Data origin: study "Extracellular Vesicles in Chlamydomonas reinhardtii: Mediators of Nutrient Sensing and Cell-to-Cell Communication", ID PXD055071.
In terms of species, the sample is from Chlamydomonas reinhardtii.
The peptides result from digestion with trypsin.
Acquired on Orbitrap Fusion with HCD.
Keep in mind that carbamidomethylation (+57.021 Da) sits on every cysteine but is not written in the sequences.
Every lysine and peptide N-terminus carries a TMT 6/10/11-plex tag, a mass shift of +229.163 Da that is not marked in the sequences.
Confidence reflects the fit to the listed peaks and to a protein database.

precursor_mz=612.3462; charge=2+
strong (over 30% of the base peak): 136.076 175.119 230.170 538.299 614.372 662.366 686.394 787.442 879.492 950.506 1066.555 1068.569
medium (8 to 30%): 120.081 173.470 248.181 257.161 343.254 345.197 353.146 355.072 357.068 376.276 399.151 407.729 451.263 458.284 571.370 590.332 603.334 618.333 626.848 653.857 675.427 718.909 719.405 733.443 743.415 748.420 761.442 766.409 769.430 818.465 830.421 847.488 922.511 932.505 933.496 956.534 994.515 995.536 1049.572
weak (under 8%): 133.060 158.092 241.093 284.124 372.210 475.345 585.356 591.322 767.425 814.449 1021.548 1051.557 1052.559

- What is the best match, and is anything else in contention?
  DIIDTYVR (99%)

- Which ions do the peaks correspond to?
  136.076 [immonium Y]; 158.092 [y(1)-17]; 175.119 [y(1)]; 230.170 [cleaved tag]; 257.161 [y(2)-17]; 345.197 [b(1)]; 458.284 [b(2)]; 538.299 [y(4)]; 571.370 [b(3)]; 603.334 [parent-18^2]; 686.394 [b(4)]; 766.409 [y(6)]; 769.430 [b(5)-18]; 787.442 [b(5)]; 879.492 [y(7)]; 922.511 [a(6)]; 950.506 [b(6)]; 1049.572 [b(7)]

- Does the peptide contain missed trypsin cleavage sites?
  None present.

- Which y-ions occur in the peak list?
  y1, y4, y6 and y7.

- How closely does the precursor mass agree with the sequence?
  From the calculated m/z, 612.3453, an error of +1.5 ppm follows.

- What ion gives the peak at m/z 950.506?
  The m/z 950.506 peak is b(6), meaning the first 6 residues (DIIDTY), charge 1+.